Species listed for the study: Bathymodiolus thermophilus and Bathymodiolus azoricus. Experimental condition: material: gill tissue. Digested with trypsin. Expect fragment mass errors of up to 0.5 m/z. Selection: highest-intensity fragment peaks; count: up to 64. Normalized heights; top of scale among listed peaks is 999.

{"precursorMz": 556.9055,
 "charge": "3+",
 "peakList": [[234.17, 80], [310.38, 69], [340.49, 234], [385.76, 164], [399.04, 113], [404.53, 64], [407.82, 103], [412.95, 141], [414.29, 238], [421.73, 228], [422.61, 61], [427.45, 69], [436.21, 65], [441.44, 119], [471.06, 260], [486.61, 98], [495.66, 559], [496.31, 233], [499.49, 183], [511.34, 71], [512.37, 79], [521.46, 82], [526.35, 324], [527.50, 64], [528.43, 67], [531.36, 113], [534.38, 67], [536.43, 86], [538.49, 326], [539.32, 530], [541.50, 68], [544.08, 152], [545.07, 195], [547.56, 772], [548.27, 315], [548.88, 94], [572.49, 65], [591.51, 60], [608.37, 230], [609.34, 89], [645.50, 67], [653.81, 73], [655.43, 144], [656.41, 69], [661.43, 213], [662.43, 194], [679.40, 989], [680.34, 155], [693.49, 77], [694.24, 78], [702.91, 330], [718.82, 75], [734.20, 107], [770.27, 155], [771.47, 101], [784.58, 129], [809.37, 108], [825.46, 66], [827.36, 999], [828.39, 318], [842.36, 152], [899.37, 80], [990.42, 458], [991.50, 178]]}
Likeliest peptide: TYTQNAYGDEYESK
Match probability: 0.99
Lower-ranked matches: none
Mods: none | Bonds covered: 10 of 13 | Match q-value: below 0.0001 | Observed mass: 1667.695 Da
Fragment annotation: {"827.36": "y7", "679.40": "b6", "495.66": "y8^2", "990.42": "y8", "702.91": "y12^2", "526.35": "y4", "828.39": "y7 isotope", "414.29": "y7^2", "608.37": "b5", "421.73": "b7^2", "661.43": "b6-H2O", "991.50": "y8 isotope", "385.76": "y6^2", "680.34": "b6 isotope", "770.27": "y6", "842.36": "b7", "655.43": "y5", "412.95": "b7-H2O^2", "784.58": "y13^2", "441.44": "b8-H2O^2", "531.36": "y9^2", "809.37": "y7-H2O", "609.34": "b5 isotope", "234.17": "y2", "899.37": "b8", "653.81": "b11^2", "656.41": "y5 isotope", "825.46": "b7-NH3", "572.49": "b10^2", "527.50": "y4 isotope"}